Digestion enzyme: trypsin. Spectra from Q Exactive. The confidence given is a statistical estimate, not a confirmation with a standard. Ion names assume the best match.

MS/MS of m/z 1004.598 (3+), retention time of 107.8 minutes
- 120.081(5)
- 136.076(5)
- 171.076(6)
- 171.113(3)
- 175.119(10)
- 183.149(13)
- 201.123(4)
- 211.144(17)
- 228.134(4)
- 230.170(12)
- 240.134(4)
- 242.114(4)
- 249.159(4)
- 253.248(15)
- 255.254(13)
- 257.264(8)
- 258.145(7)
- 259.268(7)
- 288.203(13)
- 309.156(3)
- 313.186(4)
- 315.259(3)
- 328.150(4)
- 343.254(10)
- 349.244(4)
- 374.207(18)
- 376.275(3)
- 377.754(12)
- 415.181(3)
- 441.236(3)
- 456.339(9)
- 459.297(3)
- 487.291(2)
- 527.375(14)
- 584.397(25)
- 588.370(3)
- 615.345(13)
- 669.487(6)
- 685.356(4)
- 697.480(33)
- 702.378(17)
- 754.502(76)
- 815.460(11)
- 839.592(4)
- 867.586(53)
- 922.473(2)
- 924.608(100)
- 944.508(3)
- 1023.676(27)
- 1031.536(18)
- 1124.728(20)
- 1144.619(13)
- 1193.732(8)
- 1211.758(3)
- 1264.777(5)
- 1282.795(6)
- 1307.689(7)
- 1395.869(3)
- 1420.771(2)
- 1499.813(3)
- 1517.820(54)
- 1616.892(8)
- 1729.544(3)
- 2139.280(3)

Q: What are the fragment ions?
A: 175.119 [y1 +R], 288.203 [y2 +I], 615.345 [y5 +PTE], 702.378 [y6 +S], 815.460 [y7 +I], 944.508 [y8 +E], 1031.536 [y9 +S], 1144.619 [y10 +I], 1307.689 [y11 +Y], 1420.771 [y12 +L], 1517.820 [y13 +P], 1616.892 [y14 +V], 343.254 [b1 +[TMT6plex]-L], 456.339 [b2 +L], 527.375 [b3 +A], 584.397 [b4 +G], 697.480 [b5 +I], 754.502 [b6 +G], 867.586 [b7 +I], 924.608 [b8 +G], 1023.676 [b9 +V], 1124.728 [b10 +T], 1211.758 [b11 +S], 1282.795 [b12 +A], 1395.869 [b13 +I], 685.356 [y6-NH3], 1499.813 [y13-H2O], 1264.777 [b12-H2O], 315.259 [a1], 669.487 [a5], 839.592 [a7], 171.113 [int GI], 183.149 [int PL-CO], 201.123 [int VT], 211.144 [int PL], 228.134 [int GIG], 240.134 [int GVT-H2O], 258.145 [int GVT], 328.150 [int PTE], 374.207 [int PLY], 415.181 [int SPTE], 441.236 [int PTEI], 487.291 [int PLYI], 136.076 [Y immonium], 230.170 [cleaved tag]

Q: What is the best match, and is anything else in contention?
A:
  [TMT6plex]-LLAGIGIGVTSAIVPLYISEISPTEIR | 0.99

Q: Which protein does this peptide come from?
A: Major facilitator superfamily (MFS) profile domain-containing protein (KIW84_012097, A0A9D5BGL9, Pisum sativum), residues 209 to 235.

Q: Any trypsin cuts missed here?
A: No.